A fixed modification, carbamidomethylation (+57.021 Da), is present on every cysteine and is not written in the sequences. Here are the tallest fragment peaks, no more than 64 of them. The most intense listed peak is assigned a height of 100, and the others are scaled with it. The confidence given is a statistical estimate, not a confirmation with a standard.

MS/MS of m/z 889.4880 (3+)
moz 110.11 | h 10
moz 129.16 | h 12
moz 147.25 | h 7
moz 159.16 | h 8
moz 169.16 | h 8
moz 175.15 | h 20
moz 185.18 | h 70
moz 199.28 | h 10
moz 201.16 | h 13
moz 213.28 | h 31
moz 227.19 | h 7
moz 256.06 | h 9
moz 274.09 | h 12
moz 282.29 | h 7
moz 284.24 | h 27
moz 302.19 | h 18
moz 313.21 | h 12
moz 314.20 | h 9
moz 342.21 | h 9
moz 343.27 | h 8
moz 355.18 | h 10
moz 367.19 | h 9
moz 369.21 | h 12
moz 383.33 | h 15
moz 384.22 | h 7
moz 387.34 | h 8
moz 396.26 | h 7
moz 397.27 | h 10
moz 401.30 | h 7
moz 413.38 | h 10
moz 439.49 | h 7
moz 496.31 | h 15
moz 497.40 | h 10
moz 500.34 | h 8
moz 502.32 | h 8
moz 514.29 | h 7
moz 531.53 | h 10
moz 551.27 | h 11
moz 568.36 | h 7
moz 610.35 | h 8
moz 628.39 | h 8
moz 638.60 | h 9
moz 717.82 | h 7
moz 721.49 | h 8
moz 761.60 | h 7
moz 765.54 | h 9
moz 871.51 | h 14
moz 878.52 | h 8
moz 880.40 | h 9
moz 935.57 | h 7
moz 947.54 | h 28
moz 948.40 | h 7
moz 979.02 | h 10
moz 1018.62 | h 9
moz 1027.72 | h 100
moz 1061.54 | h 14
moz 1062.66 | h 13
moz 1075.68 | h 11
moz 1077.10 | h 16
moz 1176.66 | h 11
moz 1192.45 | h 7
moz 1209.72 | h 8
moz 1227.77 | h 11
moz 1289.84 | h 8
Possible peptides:
1) VIAETVPSQTTLHLTQPEAVTFKR 99%
Elemental formula: C119H196N32O37 | Precursor mass error: -0.7 ppm | Matched intensity: 56% | Cleavages seen: 15 of 23 | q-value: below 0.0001
Fragment annotation:
moz 110.11 | h 10 | id immonium H
moz 129.16 | h 12 | id n/a
moz 147.25 | h 7 | id n/a
moz 159.16 | h 8 | id n/a
moz 169.16 | h 8 | id n/a
moz 175.15 | h 20 | id y1
moz 185.18 | h 70 | id a2
moz 199.28 | h 10 | id n/a
moz 201.16 | h 13 | id n/a
moz 213.28 | h 31 | id b2
moz 227.19 | h 7 | id n/a
moz 256.06 | h 9 | id n/a
moz 274.09 | h 12 | id n/a
moz 282.29 | h 7 | id n/a
moz 284.24 | h 27 | id b3
moz 302.19 | h 18 | id n/a
moz 313.21 | h 12 | id n/a
moz 314.20 | h 9 | id n/a
moz 342.21 | h 9 | id n/a
moz 343.27 | h 8 | id n/a
moz 355.18 | h 10 | id n/a
moz 367.19 | h 9 | id n/a
moz 369.21 | h 12 | id n/a
moz 383.33 | h 15 | id n/a
moz 384.22 | h 7 | id n/a
moz 387.34 | h 8 | id n/a
moz 396.26 | h 7 | id b4-NH3
moz 397.27 | h 10 | id n/a
moz 401.30 | h 7 | id n/a
moz 413.38 | h 10 | id b4
moz 439.49 | h 7 | id n/a
moz 496.31 | h 15 | id b5-H2O
moz 497.40 | h 10 | id n/a
moz 500.34 | h 8 | id n/a
moz 502.32 | h 8 | id n/a
moz 514.29 | h 7 | id b5
moz 531.53 | h 10 | id n/a
moz 551.27 | h 11 | id y4
moz 568.36 | h 7 | id n/a
moz 610.35 | h 8 | id n/a
moz 628.39 | h 8 | id n/a
moz 638.60 | h 9 | id n/a
moz 717.82 | h 7 | id n/a
moz 721.49 | h 8 | id y6
moz 761.60 | h 7 | id y13-H2O^2
moz 765.54 | h 9 | id n/a
moz 871.51 | h 14 | id y15^2
moz 878.52 | h 8 | id n/a
moz 880.40 | h 9 | id n/a
moz 935.57 | h 7 | id y16^2
moz 947.54 | h 28 | id y8
moz 948.40 | h 7 | id y8 M+1
moz 979.02 | h 10 | id y17^2
moz 1018.62 | h 9 | id y18-H2O^2
moz 1027.72 | h 100 | id y18^2
moz 1061.54 | h 14 | id n/a
moz 1062.66 | h 13 | id n/a
moz 1075.68 | h 11 | id y9
moz 1077.10 | h 16 | id y19^2
moz 1176.66 | h 11 | id y10
moz 1192.45 | h 7 | id y21^2
moz 1209.72 | h 8 | id n/a
moz 1227.77 | h 11 | id y22^2
moz 1289.84 | h 8 | id y11

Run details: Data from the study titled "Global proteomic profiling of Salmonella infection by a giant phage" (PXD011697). organism=Salmonella phage SPN3US. Recorded for this sample: material: cells; medium: M9CA medium with glucose. Digested with trypsin. Spectrometer: Orbitrap Fusion Lumos. Low-resolution MS/MS; allow 0.5 m/z on fragment masses.